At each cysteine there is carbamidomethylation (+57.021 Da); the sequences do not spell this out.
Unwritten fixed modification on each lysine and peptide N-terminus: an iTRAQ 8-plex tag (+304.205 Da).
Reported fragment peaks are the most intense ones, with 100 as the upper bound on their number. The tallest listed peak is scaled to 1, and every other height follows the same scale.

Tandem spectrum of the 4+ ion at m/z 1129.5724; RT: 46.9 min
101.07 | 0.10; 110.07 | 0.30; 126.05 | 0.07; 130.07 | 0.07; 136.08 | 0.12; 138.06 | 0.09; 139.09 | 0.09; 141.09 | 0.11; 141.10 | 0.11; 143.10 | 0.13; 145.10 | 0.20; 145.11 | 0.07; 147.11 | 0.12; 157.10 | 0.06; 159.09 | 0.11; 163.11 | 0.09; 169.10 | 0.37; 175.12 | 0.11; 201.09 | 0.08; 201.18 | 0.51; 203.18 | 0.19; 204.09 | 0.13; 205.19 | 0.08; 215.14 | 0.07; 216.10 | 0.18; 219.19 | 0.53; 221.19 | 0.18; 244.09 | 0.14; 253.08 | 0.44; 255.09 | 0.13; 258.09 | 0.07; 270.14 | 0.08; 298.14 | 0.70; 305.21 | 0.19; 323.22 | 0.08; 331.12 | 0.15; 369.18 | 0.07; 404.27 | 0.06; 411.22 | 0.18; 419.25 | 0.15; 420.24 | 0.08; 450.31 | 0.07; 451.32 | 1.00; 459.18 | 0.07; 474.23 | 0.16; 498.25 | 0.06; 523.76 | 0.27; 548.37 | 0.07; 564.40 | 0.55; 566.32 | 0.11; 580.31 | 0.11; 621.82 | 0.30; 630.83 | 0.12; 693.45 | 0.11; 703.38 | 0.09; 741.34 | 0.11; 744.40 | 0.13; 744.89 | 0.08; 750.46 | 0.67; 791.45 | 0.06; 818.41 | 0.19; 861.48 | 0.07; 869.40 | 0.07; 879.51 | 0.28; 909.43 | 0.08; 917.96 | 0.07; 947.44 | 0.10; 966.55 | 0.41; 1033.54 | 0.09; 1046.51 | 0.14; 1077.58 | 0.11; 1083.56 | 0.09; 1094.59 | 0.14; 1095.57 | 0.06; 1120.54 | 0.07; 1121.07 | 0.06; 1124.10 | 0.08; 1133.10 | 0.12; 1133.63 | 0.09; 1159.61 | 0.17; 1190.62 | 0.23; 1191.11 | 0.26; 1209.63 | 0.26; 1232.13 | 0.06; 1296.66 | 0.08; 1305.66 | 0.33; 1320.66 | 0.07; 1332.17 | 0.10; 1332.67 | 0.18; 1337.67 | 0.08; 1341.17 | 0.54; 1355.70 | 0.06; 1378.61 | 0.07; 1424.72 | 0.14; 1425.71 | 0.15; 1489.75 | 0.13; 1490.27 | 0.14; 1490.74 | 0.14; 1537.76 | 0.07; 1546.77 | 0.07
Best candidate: NFHDEVITINLNVNHTVDTEAPAELSQDQSEGELK (prob. 99%)
Calculated mass: 4514.2663 Da
Intensity explained: 64%
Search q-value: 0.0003
Order not fixed by the main ion series: I9-N10, L11-T16, T19-E20, P22-E24
Peak annotations:
* 451.32 = y1
* 298.14 = internal EAP
* 750.46 = y4
* 564.40 = y2
* 1341.17 = b21++
* 966.55 = y6
* 169.10 = internal AP
* 1305.66 = b20++
* 110.07 = H immonium
* 621.82 = b8-H2O++
* 879.51 = y5
* 523.76 = b6++
* 1209.63 = y8
* 1190.62 = b18++
* 818.41 = b4
* 1332.67 = b21-NH3++
* 216.10 = internal SQ
* 411.22 = internal PAEL
* 1159.61 = b7
* 474.23 = b5++
* 419.25 = b1
* 331.12 = internal SQD
* 1424.72 = y10
* 1094.59 = y7
* 244.09 = internal QD
* 1046.51 = b6
* 744.40 = b10++
* 1489.75 = b24++
* 630.83 = b8++
* 1133.10 = b17++
* 1077.58 = y7-NH3
* 566.32 = b2
* 580.31 = b7++
* 693.45 = y3
* 101.07 = Q immonium
* 947.44 = b5
* 1332.17 = b21-H2O++
* 1083.56 = b16++
* 703.38 = b3
* 1296.66 = b20-H2O++
* 1337.67 = y9
* 201.09 = internal EA
* 1124.10 = b17-H2O++
* 369.18 = internal EAPA
* 459.18 = internal SQDQ
* 1320.66 = y9-NH3
* 1537.76 = b25-NH3++
* 917.96 = y14++
* 861.48 = y5-H2O
* 215.14 = internal IT
* 498.25 = internal PAELS
* 1355.70 = b9-H2O
* 1232.13 = b19-H2O++

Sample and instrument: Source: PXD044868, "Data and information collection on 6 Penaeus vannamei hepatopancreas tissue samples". Sampled organism(s): Penaeus vannamei. The sample: material: hepatopancreas; treatment: white spot syndrome virus infection; time: 12 h post infection. Proteolytic enzyme: trypsin. Instrument of acquisition: Q Exactive HF.